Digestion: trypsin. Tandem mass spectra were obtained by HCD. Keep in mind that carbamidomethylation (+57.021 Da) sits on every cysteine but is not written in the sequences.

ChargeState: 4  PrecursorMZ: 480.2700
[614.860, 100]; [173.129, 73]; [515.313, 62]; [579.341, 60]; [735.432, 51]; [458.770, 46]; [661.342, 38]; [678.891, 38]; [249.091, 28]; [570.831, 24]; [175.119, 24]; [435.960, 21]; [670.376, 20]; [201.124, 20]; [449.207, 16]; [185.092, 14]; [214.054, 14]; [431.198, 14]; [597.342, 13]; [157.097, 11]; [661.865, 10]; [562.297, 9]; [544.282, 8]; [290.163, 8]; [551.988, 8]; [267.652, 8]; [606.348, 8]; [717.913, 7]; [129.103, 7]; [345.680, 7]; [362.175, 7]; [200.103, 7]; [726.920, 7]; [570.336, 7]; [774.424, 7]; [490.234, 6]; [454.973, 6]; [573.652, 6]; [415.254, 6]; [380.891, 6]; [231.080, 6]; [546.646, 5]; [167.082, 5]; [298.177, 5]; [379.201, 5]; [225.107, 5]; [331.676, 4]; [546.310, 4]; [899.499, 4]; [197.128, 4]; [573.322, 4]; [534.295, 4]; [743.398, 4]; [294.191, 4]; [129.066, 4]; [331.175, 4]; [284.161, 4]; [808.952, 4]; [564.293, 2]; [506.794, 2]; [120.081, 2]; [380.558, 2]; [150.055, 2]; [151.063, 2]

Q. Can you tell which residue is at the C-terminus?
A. That is arginine (R).

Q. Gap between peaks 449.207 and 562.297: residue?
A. Observed difference: 113.090. Matching residue: leucine or isoleucine (L/I). Residue mass: 113.084.

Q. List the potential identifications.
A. TVTM[Oxidation]LQAQLSLERQKR
Chance of being right: 99%

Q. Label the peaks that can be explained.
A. 175.119 y1+ | 294.191 y4++ | 415.254 y6++ | 458.770 y7++ | 515.313 y8++ | 579.341 y9++ | 614.860 y10++ | 678.891 y11++ | 735.432 y12++ | 808.952 y13++ | 573.322 y14+++ | 201.124 b2+ | 449.207 b4+ | 562.297 b5+ | 899.499 y7-NH3+ | 506.794 y8-NH3++ | 570.336 y9-H2O++ | 570.831 y9-NH3++ | 670.376 y11-NH3++ | 726.920 y12-NH3++ | 284.161 b3-H2O+ | 431.198 b4-H2O+ | 544.282 b5-H2O+ | 173.129 a2+ | 534.295 a5+ | 200.103 internal QA | 231.080 internal TM[Oxidation]-H2O | 249.091 internal TM[Oxidation] | 362.175 internal TM[Oxidation]L | 490.234 internal TM[Oxidation]LQ | 573.652 y14+++ isotope

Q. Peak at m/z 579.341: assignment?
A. Ion y9++ is the peak at m/z 579.341: the last 9 residues (QLSLERQKR), charge 2+.

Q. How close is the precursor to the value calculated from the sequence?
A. A theoretical m/z of 480.2689 puts the error at +2.2 ppm.

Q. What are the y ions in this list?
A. y1, y4, y6, y7, y8, y9, y10, y11, y12, y13 and y14.

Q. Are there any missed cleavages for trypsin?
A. 2 (after R13 and K15).